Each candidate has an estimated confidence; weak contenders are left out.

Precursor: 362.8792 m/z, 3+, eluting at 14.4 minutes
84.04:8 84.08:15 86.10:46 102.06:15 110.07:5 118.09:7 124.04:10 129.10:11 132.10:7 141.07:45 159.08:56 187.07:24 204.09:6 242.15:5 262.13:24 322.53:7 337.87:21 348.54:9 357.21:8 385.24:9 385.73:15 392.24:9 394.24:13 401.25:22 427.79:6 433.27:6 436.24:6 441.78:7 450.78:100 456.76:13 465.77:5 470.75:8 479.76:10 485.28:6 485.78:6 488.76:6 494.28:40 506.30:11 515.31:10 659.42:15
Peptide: GELQKRKEV [confident]
Modifications: none
Formula: C46H83N15O15
Mass error: -3.2 ppm
Share of listed intensity explained: 58%
Organism: Homo sapiens
Order not shown by the fragments: K5-E8
Identified fragments:
  450.78 y7^2+
  159.08 a2
  86.10 imm. L/I
  187.07 b2
  102.06 imm. E
  659.42 y5
  84.08 imm. K-NH3
  385.73 y6-NH3^2+
  394.24 y6^2+
  506.30 y8-H2O^2+
  515.31 y8^2+
  385.24 y6-H2O^2+
  84.04 imm. E-H2O
  357.21 y3-H2O
  441.78 y7-H2O^2+
  118.09 y1
  485.78 b8^2+ isotope
  485.28 b8^2+
  242.15 int. LQ

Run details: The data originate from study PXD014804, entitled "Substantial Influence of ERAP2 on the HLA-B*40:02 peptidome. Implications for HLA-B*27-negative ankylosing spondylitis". This sample is of Homo sapiens origin. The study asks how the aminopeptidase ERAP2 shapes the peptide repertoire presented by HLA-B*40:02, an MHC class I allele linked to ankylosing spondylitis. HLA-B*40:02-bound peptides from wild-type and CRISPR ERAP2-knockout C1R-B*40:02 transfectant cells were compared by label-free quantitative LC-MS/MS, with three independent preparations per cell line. Keep in mind that nobody digested this sample with a protease before measuring it. Instrument used: Q Exactive. Fragmentation used: HCD.